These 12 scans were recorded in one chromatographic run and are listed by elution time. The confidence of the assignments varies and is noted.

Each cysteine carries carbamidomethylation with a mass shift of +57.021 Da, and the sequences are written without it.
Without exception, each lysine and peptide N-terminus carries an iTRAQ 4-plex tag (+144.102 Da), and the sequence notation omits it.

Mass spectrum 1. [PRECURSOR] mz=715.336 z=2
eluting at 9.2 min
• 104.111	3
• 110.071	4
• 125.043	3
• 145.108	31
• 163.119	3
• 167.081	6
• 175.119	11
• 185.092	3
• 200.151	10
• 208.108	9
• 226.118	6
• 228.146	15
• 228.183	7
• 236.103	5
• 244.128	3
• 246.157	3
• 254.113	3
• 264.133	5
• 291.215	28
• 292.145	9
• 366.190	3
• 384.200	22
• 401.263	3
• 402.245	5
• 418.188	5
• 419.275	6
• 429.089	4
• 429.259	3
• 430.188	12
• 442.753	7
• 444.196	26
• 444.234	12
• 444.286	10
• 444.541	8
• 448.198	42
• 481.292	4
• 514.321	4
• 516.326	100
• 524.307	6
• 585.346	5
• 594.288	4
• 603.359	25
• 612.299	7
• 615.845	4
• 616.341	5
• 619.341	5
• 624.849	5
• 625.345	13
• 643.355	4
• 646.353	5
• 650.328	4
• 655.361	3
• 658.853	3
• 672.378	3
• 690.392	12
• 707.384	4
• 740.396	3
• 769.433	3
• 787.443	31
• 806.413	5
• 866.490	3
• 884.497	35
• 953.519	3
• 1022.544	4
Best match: M(ox)SS(ph)PPSSPQK
Posterior probability: 90%
Alternative assignments: M(ox)S(ph)SPPSSPQK (confidence 5%)
The doubt is over which residue is modified.
Protein's organism: Homo sapiens
Peak labels for the first candidate: 145.108 intact tag | 167.081 internal PS-H2O | 185.092 internal PS | 226.118 internal PQ | 291.215 y1 | 292.145 b1 | 401.263 y2-H2O | 402.245 y2-NH3 | 419.275 y2 | 442.753 y7 2+ | 448.198 b3-H3PO4 | 516.326 y3 | 585.346 y4-H2O | 594.288 internal PPSSPQ | 603.359 y4 | 672.378 y5-H2O | 690.392 y5 | 769.433 y6-H2O | 787.443 y6 | 866.490 y7-H2O | 884.497 y7 | 953.519 y8-H3PO4

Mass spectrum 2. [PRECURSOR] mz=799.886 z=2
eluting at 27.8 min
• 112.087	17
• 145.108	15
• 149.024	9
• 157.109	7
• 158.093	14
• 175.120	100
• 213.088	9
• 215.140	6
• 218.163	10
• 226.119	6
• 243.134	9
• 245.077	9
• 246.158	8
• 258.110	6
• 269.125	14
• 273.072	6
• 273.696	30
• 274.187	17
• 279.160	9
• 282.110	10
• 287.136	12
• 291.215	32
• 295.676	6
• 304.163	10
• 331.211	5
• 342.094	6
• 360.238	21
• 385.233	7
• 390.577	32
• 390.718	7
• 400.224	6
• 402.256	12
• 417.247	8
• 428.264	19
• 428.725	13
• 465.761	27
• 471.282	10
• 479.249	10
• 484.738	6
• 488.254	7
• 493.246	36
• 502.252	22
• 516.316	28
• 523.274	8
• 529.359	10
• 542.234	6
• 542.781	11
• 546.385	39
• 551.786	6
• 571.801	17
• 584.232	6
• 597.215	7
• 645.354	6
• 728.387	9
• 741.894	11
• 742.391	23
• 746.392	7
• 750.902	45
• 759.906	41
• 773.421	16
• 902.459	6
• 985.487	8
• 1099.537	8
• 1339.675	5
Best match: TRS(ph)QEQEVLER
Posterior probability: 99%
Protein's organism: Homo sapiens
Peak labels: 112.087 imm. R-NH3 | 145.108 intact tag | 157.109 y1-H2O | 158.093 y1-NH3 | 175.120 y1 | 215.140 internal LE-CO | 218.163 a1 | 243.134 internal LE | 246.158 b1 | 258.110 internal QE | 287.136 y2-NH3 | 304.163 y2 | 385.233 b2-NH3 | 400.224 y3-NH3 | 402.256 b2 | 417.247 y3 | 428.725 b6-H3PO4 2+ | 471.282 b3-H3PO4 | 493.246 b7-H3PO4 2+ | 516.316 y4 | 542.234 b7 2+ | 542.781 b8-H3PO4 2+ | 645.354 y5 | 728.387 b5-H3PO4 | 750.902 precursor-H3PO4 2+ | 773.421 y6 | 902.459 y7 | 985.487 b7-H3PO4 | 1099.537 y9-H3PO4

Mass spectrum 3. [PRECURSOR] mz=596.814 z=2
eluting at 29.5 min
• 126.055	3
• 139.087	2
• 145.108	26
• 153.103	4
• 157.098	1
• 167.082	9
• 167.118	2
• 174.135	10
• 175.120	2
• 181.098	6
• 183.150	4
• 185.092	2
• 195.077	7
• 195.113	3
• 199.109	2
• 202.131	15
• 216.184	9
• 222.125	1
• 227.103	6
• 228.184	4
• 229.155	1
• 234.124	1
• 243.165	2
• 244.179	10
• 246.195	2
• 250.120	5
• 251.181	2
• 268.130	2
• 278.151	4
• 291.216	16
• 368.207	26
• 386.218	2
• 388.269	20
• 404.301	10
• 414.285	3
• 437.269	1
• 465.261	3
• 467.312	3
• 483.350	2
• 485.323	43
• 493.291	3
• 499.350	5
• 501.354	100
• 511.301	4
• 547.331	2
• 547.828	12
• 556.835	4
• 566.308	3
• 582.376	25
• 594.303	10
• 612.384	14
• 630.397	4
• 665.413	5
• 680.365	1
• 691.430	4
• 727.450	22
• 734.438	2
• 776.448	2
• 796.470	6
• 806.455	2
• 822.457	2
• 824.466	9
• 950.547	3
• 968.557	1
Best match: GPS(ph)PEPLK
Posterior probability: 99%
Protein's organism: Homo sapiens
Peak labels: 145.108 intact tag | 174.135 a1 | 199.109 internal PE-CO | 202.131 b1 | 227.103 internal PE | 291.216 y1 | 368.207 b3-H3PO4 | 404.301 y2 | 465.261 b4-H3PO4 | 483.350 y3-H2O | 501.354 y3 | 547.828 precursor-H3PO4 2+ | 594.303 b5-H3PO4 | 612.384 y4-H2O | 630.397 y4 | 727.450 y5 | 796.470 y6-H3PO4

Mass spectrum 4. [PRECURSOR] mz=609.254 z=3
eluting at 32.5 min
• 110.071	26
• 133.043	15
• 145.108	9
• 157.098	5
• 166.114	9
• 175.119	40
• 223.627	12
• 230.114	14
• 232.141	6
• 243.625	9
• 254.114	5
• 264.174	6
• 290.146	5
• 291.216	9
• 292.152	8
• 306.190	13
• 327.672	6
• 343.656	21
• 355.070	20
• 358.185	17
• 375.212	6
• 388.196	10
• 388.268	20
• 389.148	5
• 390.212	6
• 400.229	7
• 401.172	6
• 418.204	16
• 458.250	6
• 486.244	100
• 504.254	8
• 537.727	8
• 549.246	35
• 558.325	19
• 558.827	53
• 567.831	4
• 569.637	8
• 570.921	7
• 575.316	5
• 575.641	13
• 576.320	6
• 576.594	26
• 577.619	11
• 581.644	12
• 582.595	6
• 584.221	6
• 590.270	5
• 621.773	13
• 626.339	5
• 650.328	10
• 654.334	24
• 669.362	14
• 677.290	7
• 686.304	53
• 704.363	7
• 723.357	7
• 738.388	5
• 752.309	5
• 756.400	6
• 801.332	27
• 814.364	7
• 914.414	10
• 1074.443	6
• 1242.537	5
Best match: SGS(ph)QPACLDHMQDR
Posterior probability: 85%
Alternative assignments: S(ph)GSQPACLDHMQDR (confidence 15%)
The doubt is over which residue is modified.
Protein's organism: Homo sapiens
Peak labels for the first candidate: 110.071 imm. H | 133.043 imm. C(cam) | 145.108 intact tag | 175.119 y1 | 232.141 b1 | 290.146 y2 | 343.656 y5 2+ | 358.185 b3-H3PO4 | 389.148 internal CLD | 401.172 y6 2+ | 418.204 y3 | 486.244 b4-H3PO4 | 537.727 y8 2+ | 549.246 y4 | 576.594 precursor-H3PO4 3+ | 584.221 b4 | 590.270 b10-H3PO4 2+ | 621.773 y10 2+ | 654.334 b6-H3PO4 | 677.290 y11-NH3 2+ | 686.304 y5 | 752.309 b6 | 801.332 y6 | 814.364 b7-H3PO4 | 914.414 y7 | 1074.443 y8 | 1242.537 y10

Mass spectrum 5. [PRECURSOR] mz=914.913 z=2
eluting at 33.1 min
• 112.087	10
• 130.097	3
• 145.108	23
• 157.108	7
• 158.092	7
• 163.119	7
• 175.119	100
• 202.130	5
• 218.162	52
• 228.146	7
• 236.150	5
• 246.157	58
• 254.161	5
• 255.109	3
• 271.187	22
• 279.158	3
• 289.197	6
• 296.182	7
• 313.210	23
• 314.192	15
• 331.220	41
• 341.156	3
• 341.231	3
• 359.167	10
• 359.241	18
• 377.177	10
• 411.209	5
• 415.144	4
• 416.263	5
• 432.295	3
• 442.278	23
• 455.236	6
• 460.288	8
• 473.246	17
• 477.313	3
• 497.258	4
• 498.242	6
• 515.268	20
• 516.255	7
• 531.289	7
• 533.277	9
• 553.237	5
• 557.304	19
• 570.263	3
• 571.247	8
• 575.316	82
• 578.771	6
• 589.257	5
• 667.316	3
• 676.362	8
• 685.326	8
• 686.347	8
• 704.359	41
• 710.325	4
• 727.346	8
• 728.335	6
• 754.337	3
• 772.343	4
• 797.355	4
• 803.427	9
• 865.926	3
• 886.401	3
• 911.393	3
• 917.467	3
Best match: TLTDEVNS(ph)PDSDRR
Posterior probability: 98%
Protein's organism: Homo sapiens
Peak labels: 112.087 imm. R-NH3 | 145.108 intact tag | 157.108 y1-H2O | 158.092 y1-NH3 | 175.119 y1 | 218.162 a1 | 246.157 b1 | 313.210 y2-H2O | 314.192 y2-NH3 | 331.220 y2 | 341.156 internal SDR-H2O | 341.231 b2-H2O | 359.167 internal SDR | 359.241 b2 | 415.144 internal PDSD | 432.295 a3 | 442.278 b3-H2O | 460.288 b3 | 515.268 y4-H2O | 516.255 y4-NH3 | 533.277 y4 | 557.304 b4-H2O | 571.247 internal PDSDR | 575.316 b4 | 578.771 y10-H3PO4 2+ | 676.362 a5 | 686.347 b5-H2O | 704.359 b5 | 727.346 y6-H2O | 728.335 y6-NH3 | 803.427 b6 | 865.926 precursor-H3PO4 2+ | 917.467 b7

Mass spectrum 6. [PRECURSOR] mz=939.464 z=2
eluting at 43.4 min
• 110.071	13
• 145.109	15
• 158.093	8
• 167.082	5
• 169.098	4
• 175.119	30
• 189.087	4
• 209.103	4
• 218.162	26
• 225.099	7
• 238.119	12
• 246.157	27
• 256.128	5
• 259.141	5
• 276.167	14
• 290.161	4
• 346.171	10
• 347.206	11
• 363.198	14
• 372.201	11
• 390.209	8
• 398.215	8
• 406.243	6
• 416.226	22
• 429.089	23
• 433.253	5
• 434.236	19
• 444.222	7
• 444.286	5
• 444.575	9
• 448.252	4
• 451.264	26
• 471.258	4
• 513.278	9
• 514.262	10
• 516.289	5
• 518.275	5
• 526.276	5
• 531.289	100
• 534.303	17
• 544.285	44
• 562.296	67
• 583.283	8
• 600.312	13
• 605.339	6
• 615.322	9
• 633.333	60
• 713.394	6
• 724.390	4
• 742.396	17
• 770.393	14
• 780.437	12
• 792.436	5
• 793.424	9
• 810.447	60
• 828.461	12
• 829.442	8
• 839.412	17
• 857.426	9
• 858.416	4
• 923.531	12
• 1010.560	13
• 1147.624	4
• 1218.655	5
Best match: TTSQAHSLPLS(ph)PASTR
Posterior probability: 98%
Protein's organism: Homo sapiens
Peak labels: 110.071 imm. H | 145.109 intact tag | 158.093 y1-NH3 | 169.098 internal PA | 175.119 y1 | 189.087 internal TS | 209.103 internal AH | 218.162 a1 | 225.099 internal HS | 238.119 internal PAS-H2O | 246.157 b1 | 256.128 internal PAS | 259.141 y2-NH3 | 276.167 y2 | 346.171 y3-NH3 | 347.206 b2 | 363.198 y3 | 406.243 a3 | 416.226 b3-H2O | 434.236 b3 | 513.278 y5-H2O | 514.262 y5-NH3 | 531.289 y5 | 534.303 a4 | 544.285 b4-H2O | 562.296 b4 | 600.312 y6-H3PO4 | 605.339 a5 | 615.322 b5-H2O | 633.333 b5 | 713.394 y7-H3PO4 | 742.396 a6 | 770.393 b6 | 810.447 y8-H3PO4 | 839.412 b7-H2O | 857.426 b7 | 858.416 b7 M+1 | 923.531 y9-H3PO4 | 1010.560 y10-H3PO4 | 1147.624 y11-H3PO4 | 1218.655 y12-H3PO4

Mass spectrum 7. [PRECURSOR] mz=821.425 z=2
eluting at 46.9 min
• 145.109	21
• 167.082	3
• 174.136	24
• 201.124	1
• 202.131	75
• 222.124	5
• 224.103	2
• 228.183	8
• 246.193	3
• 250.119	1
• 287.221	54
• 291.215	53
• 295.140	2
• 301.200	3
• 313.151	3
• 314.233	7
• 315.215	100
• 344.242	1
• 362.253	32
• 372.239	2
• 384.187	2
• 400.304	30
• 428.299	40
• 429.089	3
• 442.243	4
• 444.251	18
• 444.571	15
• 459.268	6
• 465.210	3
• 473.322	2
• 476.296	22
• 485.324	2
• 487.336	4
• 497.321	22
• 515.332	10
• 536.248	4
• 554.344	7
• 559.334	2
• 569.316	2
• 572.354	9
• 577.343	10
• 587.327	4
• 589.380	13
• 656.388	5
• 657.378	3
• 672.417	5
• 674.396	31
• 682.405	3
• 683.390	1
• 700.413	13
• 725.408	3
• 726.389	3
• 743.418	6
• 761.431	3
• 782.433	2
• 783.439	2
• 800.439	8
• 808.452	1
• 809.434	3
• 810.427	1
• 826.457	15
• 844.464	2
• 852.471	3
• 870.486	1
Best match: GLLSGQTS(ph)PTNAK
Posterior probability: 50%
Alternative assignments: GLLSGQT(ph)SPTNAK (confidence 50%)
The doubt is over which residue is modified.
Protein's organism: Homo sapiens
Peak labels for the first candidate: 145.109 intact tag | 174.136 a1 | 201.124 internal LS | 202.131 b1 | 287.221 a2 | 291.215 y1 | 295.140 internal PTN-H2O | 313.151 internal PTN | 315.215 b2 | 344.242 y2-H2O | 362.253 y2 | 384.187 internal PTNA | 400.304 a3 | 428.299 b3 | 459.268 y3-NH3 | 476.296 y3 | 487.336 a4 | 497.321 b4-H2O | 515.332 b4 | 554.344 b5-H2O | 559.334 y4-H2O | 572.354 b5 | 577.343 y4 | 656.388 y5-H2O | 672.417 a6 | 674.396 y5 | 682.405 b6-H2O | 683.390 b6-NH3 | 700.413 b6 | 743.418 y6-H3PO4 | 844.464 y7-H3PO4 | 870.486 b8-H3PO4

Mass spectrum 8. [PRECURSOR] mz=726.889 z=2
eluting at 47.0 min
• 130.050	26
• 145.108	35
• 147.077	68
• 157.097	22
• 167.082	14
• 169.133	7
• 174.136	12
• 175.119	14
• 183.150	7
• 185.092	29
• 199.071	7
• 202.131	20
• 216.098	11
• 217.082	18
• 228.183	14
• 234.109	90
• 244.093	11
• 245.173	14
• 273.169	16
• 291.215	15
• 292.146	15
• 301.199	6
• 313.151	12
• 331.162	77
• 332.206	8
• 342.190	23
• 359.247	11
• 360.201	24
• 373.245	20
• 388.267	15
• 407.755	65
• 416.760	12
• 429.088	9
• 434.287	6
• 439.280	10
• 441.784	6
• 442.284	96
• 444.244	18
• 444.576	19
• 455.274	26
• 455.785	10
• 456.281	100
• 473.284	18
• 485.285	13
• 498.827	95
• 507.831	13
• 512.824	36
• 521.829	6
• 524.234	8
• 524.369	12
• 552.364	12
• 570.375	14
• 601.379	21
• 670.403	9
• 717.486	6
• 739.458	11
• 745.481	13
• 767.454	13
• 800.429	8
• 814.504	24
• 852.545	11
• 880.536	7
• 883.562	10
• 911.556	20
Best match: GASLKS(ph)PLPSQ
Posterior probability: 99%
Protein's organism: Homo sapiens
Peak labels: 130.050 y1-NH3 | 145.108 intact tag | 147.077 y1 | 157.097 internal PS-CO | 167.082 internal PS-H2O | 174.136 a1 | 185.092 internal PS | 202.131 b1 | 216.098 y2-H2O | 217.082 y2-NH3 | 234.109 y2 | 245.173 a2 | 273.169 b2 | 313.151 y3-H2O | 331.162 y3 | 332.206 a3 | 342.190 b3-H2O | 360.201 b3 | 373.245 b5 2+ | 407.755 b6-H3PO4 2+ | 444.244 y4 | 455.274 b4-H2O | 456.281 b7-H3PO4 2+ | 473.284 b4 | 512.824 b8-H3PO4 2+ | 717.486 a5 | 745.481 b5 | 814.504 b6-H3PO4 | 911.556 b7-H3PO4

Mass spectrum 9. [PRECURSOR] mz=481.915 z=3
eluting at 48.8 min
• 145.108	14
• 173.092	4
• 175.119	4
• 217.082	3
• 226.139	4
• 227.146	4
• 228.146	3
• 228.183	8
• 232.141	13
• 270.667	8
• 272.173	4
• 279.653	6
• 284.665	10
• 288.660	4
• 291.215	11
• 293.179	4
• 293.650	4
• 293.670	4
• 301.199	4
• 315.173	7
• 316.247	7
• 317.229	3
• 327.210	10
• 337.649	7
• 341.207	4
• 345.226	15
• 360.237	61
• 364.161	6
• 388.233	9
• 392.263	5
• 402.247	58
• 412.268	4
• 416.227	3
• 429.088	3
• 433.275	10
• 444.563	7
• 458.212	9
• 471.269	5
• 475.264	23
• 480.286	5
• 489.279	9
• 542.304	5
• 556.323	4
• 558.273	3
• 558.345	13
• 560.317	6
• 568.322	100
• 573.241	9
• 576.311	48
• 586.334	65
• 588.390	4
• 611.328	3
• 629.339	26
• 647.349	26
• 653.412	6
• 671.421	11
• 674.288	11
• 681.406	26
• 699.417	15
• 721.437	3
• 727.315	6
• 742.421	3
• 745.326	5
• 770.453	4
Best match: SLGPSLATDKS(ph)
Posterior probability: 99%
Protein's organism: Homo sapiens
Peak labels: 145.108 intact tag | 173.092 internal AT | 217.082 internal TD | 232.141 b1 | 288.660 y4-H3PO4 2+ | 317.229 a2 | 337.649 y4 2+ | 345.226 b2 | 360.237 y2-H3PO4 | 364.161 y5-H2O 2+ | 388.233 internal DK | 402.247 b3 | 458.212 y2 | 471.269 internal TDK-H2O | 475.264 y3-H3PO4 | 489.279 internal TDK | 558.345 a5 | 560.317 internal ATDK | 568.322 b5-H2O | 573.241 y3 | 576.311 y4-H3PO4 | 586.334 b5 | 647.349 y5-H3PO4 | 671.421 a6 | 674.288 y4 | 681.406 b6-H2O | 699.417 b6 | 727.315 y5-H2O | 745.326 y5 | 770.453 b7

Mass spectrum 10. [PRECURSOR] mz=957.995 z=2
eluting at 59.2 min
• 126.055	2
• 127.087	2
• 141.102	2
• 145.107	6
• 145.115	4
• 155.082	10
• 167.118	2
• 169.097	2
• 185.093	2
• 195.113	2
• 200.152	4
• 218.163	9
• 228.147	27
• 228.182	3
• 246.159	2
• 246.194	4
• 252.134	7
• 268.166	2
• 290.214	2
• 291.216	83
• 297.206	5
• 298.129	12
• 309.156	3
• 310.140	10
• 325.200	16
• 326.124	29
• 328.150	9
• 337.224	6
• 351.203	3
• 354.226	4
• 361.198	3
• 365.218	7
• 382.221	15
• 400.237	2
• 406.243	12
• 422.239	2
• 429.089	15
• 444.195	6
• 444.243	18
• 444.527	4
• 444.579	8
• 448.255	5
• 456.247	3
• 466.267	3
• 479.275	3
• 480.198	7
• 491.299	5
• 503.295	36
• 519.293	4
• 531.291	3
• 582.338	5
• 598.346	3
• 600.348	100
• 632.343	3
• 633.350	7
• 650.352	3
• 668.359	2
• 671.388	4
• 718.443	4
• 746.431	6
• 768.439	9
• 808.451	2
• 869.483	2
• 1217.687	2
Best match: T(ph)PGPPGLTTTPAPPDK
Posterior probability: 99%
Protein's organism: Homo sapiens
Peak labels: 127.087 internal PG-CO | 141.102 internal PA-CO | 145.107 intact tag | 155.082 internal PG | 167.118 internal PP-CO | 169.097 internal PA | 195.113 internal PP | 252.134 internal PGP | 268.166 internal PGL | 291.216 y1 | 298.129 a1 | 309.156 internal GPPG | 310.140 internal PPD | 325.200 b2-H3PO4 | 326.124 b1 | 365.218 internal PPGL | 382.221 b3-H3PO4 | 406.243 y2 | 466.267 internal PPGLT | 479.275 b4-H3PO4 | 480.198 b3 | 503.295 y3 | 519.293 internal PGPPGL | 582.338 y4-H2O | 600.348 y4 | 633.350 b6-H3PO4 | 671.388 y5 | 746.431 b7-H3PO4 | 768.439 y6 | 869.483 y7

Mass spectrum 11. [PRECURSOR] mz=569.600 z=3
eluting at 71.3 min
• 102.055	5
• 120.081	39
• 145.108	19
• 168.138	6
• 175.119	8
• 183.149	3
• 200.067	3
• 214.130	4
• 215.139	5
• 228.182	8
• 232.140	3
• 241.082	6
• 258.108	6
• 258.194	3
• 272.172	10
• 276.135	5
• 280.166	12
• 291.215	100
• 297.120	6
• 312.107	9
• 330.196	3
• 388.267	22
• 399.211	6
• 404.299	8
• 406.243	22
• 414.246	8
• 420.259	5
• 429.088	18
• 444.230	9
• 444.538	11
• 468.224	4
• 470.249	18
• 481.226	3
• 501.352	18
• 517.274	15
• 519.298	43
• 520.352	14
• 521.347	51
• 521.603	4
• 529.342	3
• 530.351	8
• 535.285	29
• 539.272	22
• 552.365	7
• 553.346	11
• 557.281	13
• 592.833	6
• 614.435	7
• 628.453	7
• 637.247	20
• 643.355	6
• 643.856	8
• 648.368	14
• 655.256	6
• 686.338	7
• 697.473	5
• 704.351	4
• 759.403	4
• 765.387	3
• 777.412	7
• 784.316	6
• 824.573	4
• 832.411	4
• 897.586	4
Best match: NAS(ph)ASFQELEDK
Posterior probability: 98%
Protein's organism: Homo sapiens
Peak labels: 102.055 imm. E | 120.081 imm. F | 145.108 intact tag | 258.108 internal QE | 276.135 internal FQ | 291.215 y1 | 399.211 b3-H3PO4 | 406.243 y2 | 444.230 y6-H2O 2+ | 470.249 b4-H3PO4 | 517.274 y3-H2O | 535.285 y3 | 557.281 b5-H3PO4 | 637.247 b5-H2O | 648.368 y4 | 655.256 b5 | 704.351 b6-H3PO4 | 759.403 y5-H2O | 777.412 y5 | 784.316 b6-H2O | 832.411 b7-H3PO4

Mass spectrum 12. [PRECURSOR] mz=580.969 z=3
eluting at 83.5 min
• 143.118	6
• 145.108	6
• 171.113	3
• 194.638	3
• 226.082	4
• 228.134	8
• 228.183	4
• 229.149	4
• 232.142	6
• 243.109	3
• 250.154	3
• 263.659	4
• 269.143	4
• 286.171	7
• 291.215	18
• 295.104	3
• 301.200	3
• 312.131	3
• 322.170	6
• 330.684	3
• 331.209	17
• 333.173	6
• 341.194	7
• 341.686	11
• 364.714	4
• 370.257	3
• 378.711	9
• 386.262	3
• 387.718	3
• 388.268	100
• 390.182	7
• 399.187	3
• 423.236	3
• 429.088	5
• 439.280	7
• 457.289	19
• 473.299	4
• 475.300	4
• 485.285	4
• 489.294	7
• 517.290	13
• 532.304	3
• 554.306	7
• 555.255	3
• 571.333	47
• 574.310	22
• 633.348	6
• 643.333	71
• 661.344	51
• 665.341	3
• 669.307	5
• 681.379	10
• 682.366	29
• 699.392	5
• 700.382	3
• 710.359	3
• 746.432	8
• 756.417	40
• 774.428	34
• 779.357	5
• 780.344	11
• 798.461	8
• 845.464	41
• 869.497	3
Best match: SVWGSLAVQNS(ph)PK
Posterior probability: 99%
Protein's organism: Homo sapiens
Peak labels: 143.118 internal AV-CO | 145.108 intact tag | 171.113 internal AV | 194.638 y2 2+ | 228.134 internal VQ | 229.149 y3-H3PO4 2+ | 232.142 b1 | 243.109 internal QN | 286.171 y4-H3PO4 2+ | 291.215 y1 | 331.209 b2 | 370.257 y2-H2O | 388.268 y2 | 390.182 y5-H2O 2+ | 399.187 y5 2+ | 457.289 y3-H3PO4 | 489.294 a3 | 517.290 b3 | 571.333 y4-H3PO4 | 574.310 b4 | 633.348 a5 | 643.333 b5-H2O | 661.344 b5 | 669.307 y4 | 699.392 y5-H3PO4 | 746.432 a6 | 756.417 b6-H2O | 774.428 b6 | 779.357 y5-H2O | 780.344 y5-NH3 | 798.461 y6-H3PO4 | 845.464 b7 | 869.497 y7-H3PO4

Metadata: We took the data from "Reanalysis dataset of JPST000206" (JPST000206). The biological source of the sample is Homo sapiens. Conditions of this sample: strain: HCT116; material: cells; extract: IMAC phosphopeptide enrichment; itraq mix: metastatic clone (116, 117) and non-metastatic parent clone (114, 115). Protease used: trypsin. The mass spectrometer used for acquisition was LTQ Orbitrap Velos.